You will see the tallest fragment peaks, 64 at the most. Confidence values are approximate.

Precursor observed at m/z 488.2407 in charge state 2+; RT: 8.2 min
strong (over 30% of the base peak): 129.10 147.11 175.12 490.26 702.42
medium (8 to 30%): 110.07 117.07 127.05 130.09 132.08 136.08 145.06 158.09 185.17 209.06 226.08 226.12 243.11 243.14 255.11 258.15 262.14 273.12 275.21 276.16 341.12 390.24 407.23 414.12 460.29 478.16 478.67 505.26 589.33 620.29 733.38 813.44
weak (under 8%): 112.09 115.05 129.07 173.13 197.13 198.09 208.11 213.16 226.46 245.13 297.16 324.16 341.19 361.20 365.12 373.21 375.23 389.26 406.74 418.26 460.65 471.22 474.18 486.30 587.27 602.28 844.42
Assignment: NQIN[+0.9840]DKDK
Conf.: very high
Mods: deamidation on N4 | Error: -0.0 ppm | Explained intensity: 34% | Bond coverage: 6 of 7 | Residues whose order the peaks leave open: N1-Q2
Peak annotations: 129.10 y1-18 | 130.09 y1-17 | 147.11 y1 | 226.08 b2-17 | 243.11 b2 | 262.14 y2 | 373.21 y3-17 | 390.24 y3 | 471.22 b4 | 474.18 int(N[+0.9840]DKD) | 505.26 y4 | 602.28 y5-18 | 620.29 y5 | 733.38 y6 | 844.42 y7-17

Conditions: The peptides come from proteins digested with trypsin. Method used for fragmentation: HCD.